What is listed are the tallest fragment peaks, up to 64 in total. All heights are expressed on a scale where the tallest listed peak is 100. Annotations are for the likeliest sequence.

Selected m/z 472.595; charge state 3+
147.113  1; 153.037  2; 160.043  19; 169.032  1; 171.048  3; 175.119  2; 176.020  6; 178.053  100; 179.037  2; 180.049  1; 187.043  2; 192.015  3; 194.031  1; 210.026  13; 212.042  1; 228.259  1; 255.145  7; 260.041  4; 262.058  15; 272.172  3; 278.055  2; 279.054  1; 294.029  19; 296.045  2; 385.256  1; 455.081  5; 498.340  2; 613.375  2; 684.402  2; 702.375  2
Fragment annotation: y1 = 175.119, y2-17 = 255.145, y2 = 272.172, y3 = 385.256, y4 = 498.340, y6 = 684.402
Putative IDs:
* KLGSM[+15.9949]QAADIIPR	90%
Modifications: oxidation on M5
Formula: C60H106N18O19S
Backbone bonds with an ion: 5 of 12
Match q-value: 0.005
Source protein: Vitellogenin (DBV15_01195, A0A4S2JB42)
Residues: 3445-3457

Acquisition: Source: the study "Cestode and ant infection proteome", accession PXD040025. The sample analysed here came from Temnothorax nylanderi. Proteolysis was carried out with trypsin. Instrument and fragmentation method: Q Exactive HF, HCD.